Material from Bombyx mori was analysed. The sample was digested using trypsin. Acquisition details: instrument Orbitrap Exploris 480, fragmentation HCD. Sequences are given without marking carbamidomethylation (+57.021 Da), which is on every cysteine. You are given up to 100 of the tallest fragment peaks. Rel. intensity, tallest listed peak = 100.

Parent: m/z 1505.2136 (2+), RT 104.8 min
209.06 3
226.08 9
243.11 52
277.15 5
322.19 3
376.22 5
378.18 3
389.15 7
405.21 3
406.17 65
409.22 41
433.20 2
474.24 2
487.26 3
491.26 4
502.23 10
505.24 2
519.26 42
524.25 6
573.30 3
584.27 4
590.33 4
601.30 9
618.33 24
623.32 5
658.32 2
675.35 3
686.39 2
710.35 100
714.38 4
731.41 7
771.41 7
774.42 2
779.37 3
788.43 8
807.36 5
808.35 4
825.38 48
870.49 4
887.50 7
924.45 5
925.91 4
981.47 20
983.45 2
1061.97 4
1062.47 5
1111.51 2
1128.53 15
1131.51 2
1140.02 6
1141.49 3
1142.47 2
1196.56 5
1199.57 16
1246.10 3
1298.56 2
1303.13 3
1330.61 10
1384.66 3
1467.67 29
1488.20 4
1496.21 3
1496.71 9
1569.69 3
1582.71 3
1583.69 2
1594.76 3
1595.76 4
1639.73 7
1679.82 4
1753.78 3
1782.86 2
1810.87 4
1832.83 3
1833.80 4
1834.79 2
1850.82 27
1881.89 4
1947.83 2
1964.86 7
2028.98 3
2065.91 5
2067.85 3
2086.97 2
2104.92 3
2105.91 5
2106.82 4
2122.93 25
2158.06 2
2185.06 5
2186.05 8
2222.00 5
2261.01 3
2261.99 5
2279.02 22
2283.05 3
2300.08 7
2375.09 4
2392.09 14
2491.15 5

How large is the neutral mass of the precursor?
Applying (m/z − 1.00728) × 2 yields 3008.413 Da.

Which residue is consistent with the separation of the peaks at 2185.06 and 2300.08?
The gap is 115.02, which matches asparagine (N) with deamidation, residue mass 115.03.

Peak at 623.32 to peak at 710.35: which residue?
A difference of 87.03 is observed; it matches serine (S), residue mass 87.03.

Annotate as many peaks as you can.
322.19: y2 +FR, 409.22: y3 +S, 524.25: y4 +D, 623.32: y5 +V, 710.35: y6 +S, 825.38: y7 +N[Deamidated], 924.45: y8 +V, 981.47: y9 +G, 1128.53: y10 +F, 1199.57: y11 +A, 1330.61: y12 +M, 1467.67: y13 +H, 1582.71: y14 +D, 1639.73: y15 +G, 1753.78: y16 +N, 1850.82: y17 +P, 925.91: y17^2+, 1964.86: y18 +N, 2065.91: y19 +T, 2122.93: y20 +G, 1061.97: y20^2+, 2222.00: y21 +V, 1111.51: y21^2+, 2279.02: y22 +G, 1140.02: y22^2+, 2392.09: y23 +L, 1196.56: y23^2+, 1246.10: y24^2+ +V, 243.11: b2 +NQ, 406.17: b3 +Y, 519.26: b4 +L, 618.33: b5 +V, 731.41: b6 +L, 788.43: b7 +G, 887.50: b8 +V, 1679.82: b16, 1810.87: b17 +M, 1881.89: b18 +A, 2028.98: b19 +F, 2185.06: b21 +GV, 2300.08: b22 +N[Deamidated], 807.36: y7-18, 808.35: y7-17, 1833.80: y17-17, 1947.83: y18-17, 2104.92: y20-18, 2105.91: y20-17, 2261.01: y22-18, 2261.99: y22-17, 1131.51: y22-17^2+, 2375.09: y23-17, 226.08: b2-17, 389.15: b3-17, 502.23: b4-17, 601.30: b5-17, 714.38: b6-17, 771.41: b7-17, 2283.05: b22-17, 378.18: a3, 491.26: a4, 590.33: a5, 1782.86: a17, 1496.21: precursor-18^2+, 1496.71: precursor-17^2+, 277.15: internal-YL, 376.22: internal-YLV, 405.21: internal-QYL, 1062.47: y20^2+ isotope, 2186.05: b21 isotope

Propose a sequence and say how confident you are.
1) NQYLVLGVGTNPNGDHMAFGVN[Deamidated]SVDSFR, probability 0.99

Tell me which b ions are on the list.
b2, b3, b4, b5, b6, b7, b8, b16, b17, b18, b19, b21 and b22.

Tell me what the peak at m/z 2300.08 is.
m/z 2300.08 is labelled b22, which refers to the first 22 residues (NQYLVLGVGTNPNGDHMAFGVN), charge 1+.

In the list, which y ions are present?
y2, y3, y4, y5, y6, y7, y8, y9, y10, y11, y12, y13, y14, y15, y16, y17, y18, y19, y20, y21, y22, y23 and y24.

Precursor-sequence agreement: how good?
The m/z should be 1505.2116 in theory, so the error is +1.3 ppm.